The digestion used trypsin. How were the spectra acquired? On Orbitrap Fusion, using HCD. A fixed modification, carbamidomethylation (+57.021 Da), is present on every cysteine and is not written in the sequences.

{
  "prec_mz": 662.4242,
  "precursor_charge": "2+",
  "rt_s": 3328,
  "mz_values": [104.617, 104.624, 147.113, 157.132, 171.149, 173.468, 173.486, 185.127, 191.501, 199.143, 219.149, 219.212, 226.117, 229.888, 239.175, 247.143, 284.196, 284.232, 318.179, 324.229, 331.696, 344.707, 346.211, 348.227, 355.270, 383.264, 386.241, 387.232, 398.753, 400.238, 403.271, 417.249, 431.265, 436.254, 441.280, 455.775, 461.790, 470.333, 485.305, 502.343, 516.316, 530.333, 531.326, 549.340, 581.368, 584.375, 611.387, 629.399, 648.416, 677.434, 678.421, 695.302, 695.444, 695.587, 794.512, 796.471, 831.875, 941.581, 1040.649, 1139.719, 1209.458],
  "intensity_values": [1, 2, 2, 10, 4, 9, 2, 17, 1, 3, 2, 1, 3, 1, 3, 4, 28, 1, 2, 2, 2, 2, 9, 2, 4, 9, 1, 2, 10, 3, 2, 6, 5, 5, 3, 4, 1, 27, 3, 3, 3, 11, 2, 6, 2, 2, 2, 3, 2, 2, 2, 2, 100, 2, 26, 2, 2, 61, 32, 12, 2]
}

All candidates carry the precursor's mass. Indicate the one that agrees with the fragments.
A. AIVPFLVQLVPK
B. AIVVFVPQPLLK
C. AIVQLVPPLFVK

AIVVFVPQPLLK, choice B.

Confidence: 0.99
Annotation:
695.444: y6
941.581: y8
1040.649: y9
284.196: b3
470.333: y4
794.512: y7
185.127: b2
1139.719: y10
530.333: b5
157.132: a2
383.264: b4
346.211: VVF internal
549.340: PQPLL internal
436.254: PQPL internal
171.149: VV-CO internal
355.270: y3-H2O
247.143: VF internal
199.143: VV internal
226.117: PQ internal
629.399: b6
219.149: VF-CO internal
611.387: b6-H2O
348.227: y6++
678.421: y6-NH3
324.229: PLL internal
147.113: y1
581.368: y5-NH3